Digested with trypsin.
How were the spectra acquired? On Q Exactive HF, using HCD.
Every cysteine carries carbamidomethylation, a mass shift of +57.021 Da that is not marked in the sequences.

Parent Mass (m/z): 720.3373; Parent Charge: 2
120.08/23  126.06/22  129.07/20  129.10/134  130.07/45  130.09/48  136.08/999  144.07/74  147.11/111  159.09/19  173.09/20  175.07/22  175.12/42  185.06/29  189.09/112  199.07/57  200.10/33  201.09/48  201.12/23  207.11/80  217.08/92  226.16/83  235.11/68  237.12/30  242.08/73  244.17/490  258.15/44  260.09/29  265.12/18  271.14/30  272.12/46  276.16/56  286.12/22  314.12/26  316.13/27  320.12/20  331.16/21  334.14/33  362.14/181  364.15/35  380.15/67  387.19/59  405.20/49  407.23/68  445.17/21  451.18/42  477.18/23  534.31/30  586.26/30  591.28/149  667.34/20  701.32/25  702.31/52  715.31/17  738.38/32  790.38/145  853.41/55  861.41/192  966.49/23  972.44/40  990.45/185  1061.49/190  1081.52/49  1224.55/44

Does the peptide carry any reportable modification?
No modification to report.

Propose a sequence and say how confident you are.
DSGVDIDAGNYSVK, confident

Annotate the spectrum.
mz,ion
147.11,y1+
667.34,y6+
738.38,y7+
853.41,y8+
966.49,y9+
1081.52,y10+
260.09,b3+
129.10,y1-H2O+
130.09,y1-NH3+
185.06,b2-H2O+
242.08,b3-H2O+
175.07,a2+
272.12,internal-GVD
136.08,imm Y

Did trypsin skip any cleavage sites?
Count: 0.

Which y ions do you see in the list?
y1, y6, y7, y8, y9 and y10.